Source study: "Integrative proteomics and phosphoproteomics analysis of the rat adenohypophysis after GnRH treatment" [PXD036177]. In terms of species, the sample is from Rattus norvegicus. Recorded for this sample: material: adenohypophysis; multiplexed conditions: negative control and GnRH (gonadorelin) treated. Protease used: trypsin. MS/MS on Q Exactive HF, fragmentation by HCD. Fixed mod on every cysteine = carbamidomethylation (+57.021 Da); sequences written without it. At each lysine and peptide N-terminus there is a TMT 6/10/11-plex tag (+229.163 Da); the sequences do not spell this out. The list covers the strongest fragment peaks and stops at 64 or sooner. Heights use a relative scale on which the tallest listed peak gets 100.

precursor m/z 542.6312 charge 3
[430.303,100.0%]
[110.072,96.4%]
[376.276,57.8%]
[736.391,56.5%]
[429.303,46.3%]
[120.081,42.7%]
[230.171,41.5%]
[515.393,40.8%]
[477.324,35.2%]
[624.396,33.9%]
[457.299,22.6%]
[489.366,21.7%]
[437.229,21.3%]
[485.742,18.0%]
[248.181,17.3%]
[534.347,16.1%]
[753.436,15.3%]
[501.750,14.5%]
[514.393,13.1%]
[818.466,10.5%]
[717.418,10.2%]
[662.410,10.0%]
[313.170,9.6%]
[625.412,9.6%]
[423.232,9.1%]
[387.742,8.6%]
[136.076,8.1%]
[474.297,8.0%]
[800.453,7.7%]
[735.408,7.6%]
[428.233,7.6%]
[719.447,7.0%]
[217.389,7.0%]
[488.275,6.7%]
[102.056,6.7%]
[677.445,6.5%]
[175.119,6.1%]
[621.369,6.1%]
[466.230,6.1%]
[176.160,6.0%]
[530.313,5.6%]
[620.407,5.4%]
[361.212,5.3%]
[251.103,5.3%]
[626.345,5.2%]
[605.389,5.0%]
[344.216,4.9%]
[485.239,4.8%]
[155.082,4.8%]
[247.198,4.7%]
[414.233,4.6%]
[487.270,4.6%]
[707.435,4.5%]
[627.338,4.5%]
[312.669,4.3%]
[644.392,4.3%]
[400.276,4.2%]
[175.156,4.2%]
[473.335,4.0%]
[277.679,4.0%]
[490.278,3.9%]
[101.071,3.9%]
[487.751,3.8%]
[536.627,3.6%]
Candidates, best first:
  MIFDHEFTK 0.99
Modifications: only the fixed ones
Formula: C70[13C]8H118N14[15N]2O19S
Theoretical neutral mass: 1624.8689 Da
Precursor error: +1.8 ppm
Species: Rattus norvegicus
Measured neutral mass: 1624.872 Da
Specificity: one end was not made by the enzyme
Order taken from the database: none
Peak annotations: 110.072 immonium H, 376.276 y1, 736.391 b4, 120.081 immonium F, 230.171 intact tag, 477.324 y2, 624.396 y3, 437.229 b5 2+, 753.436 y4, 501.750 b6 2+, 474.297 b2, 102.056 immonium E, 621.369 b3, 361.212 b1, 536.627 precursor-H2O 3+